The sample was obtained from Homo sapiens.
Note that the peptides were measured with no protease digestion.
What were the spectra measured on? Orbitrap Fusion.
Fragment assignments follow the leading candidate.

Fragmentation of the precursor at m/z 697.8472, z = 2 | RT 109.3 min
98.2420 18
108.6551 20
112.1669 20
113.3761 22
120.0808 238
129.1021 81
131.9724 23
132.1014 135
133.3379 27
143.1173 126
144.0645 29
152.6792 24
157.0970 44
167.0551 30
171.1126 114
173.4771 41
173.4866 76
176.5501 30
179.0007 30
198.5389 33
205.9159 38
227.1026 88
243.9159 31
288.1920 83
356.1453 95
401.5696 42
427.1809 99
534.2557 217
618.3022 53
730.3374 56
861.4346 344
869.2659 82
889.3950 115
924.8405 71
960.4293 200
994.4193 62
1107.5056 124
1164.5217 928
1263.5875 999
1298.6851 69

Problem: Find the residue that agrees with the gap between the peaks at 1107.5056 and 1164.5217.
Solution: A residue mass of 57.0215, that of glycine (G), matches the observed gap of 57.0161.

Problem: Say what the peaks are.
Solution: 1263.5875 (b12); 1164.5217 (b11); 861.4346 (y8); 120.0808 (imm(F)); 534.2557 (b5); 960.4293 (b9); 132.1014 (y1); 143.1173 (a2); 1107.5056 (b10); 889.3950 (b8); 171.1126 (b2); 427.1809 (int(PEEA)); 356.1453 (int(PEE)); 227.1026 (int(PE)); 288.1920 (y3); 129.1021 (int(GV-CO)); 157.0970 (int(GV))

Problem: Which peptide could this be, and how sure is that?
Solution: AVFDTPEEAFGVL, probability 99%

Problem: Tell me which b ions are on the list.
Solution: b2, b5, b8, b9, b10, b11 and b12.